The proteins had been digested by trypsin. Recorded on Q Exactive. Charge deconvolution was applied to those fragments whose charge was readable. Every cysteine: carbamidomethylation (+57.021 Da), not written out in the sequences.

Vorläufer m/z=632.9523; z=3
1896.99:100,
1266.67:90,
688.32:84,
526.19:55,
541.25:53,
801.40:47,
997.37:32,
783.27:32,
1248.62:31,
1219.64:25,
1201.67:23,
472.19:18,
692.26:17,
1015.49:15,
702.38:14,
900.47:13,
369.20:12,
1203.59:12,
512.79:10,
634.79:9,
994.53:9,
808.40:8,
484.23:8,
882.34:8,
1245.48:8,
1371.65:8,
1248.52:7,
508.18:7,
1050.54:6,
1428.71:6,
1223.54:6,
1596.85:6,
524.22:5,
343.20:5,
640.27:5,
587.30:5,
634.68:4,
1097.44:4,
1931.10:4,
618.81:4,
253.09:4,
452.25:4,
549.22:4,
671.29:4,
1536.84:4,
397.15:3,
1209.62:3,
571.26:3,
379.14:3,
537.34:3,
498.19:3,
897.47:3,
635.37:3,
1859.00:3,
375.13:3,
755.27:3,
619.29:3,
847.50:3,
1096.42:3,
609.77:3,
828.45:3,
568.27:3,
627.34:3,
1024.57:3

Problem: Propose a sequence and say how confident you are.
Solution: HDGSEPCVDVLFGDGHR, near certain, 99%

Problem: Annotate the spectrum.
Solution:
b2 253.09
y3 369.20
int CVD 375.13
b4-H2O 379.14
b4 397.15
int PCVD 472.19
y4 484.23
a5 498.19
b5-H2O 508.18
y5-NH3 524.22
b5 526.19
y5 541.25
int PCVDV 571.26
y6-NH3 671.29
y6 688.32
a7 755.27
b7 783.27
y7 801.40
b8 882.34
y8 900.47
b9 997.37
y9 1015.49
y12 1371.65

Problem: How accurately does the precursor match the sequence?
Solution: From the calculated m/z, 632.9480, an error of +6.9 ppm follows.

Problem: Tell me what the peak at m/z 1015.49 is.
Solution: Assignment for m/z 1015.49: y9, i.e. the last 9 residues (DVLFGDGHR), charge 1+.